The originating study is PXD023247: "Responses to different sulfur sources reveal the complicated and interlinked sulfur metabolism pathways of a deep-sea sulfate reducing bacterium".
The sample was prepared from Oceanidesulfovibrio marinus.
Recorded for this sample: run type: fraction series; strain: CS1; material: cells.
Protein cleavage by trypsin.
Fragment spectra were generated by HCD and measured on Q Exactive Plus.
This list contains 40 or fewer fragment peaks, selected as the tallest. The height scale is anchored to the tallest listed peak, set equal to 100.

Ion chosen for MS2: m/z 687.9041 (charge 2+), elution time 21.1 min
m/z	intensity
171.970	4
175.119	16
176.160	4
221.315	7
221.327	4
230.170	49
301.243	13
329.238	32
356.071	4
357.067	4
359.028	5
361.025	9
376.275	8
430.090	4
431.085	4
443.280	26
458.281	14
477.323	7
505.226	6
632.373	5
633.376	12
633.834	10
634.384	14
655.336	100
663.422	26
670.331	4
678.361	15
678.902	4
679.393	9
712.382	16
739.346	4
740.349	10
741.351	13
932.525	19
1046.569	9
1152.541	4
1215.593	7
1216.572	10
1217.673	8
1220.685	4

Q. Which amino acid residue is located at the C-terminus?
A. Lysine, written K.

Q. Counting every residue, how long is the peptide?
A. Length: 9 residues.

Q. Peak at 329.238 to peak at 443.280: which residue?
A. The observed gap, 114.042, agrees with the residue mass of asparagine (N), 114.043.

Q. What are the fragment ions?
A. 376.275: y1 +K(+229.16), 477.323: y2 +T, 663.422: y4 +SV, 932.525: y7 +PGD, 1046.569: y8 +N, 329.238: b1 +(+229.16)-V, 443.280: b2 +N, 712.382: b5 +PGD, 301.243: a1, 678.902: precursor-H2O²⁺, 679.393: precursor-NH3²⁺, 230.170: whole tag

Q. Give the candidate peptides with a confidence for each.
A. (+229.16)-VNPGDSVTK(+229.16) (very strong)

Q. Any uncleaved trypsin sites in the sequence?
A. No.

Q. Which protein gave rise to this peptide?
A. Efflux RND transporter periplasmic adaptor subunit (E8L03_12230, A0ABX6NJ37), residues 91 to 99 (shared; other genes: 1).

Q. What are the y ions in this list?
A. y1, y2, y4, y7 and y8.

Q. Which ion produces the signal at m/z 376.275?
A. What appears at m/z 376.275 is y1, namely the last residue (K), charge 1+.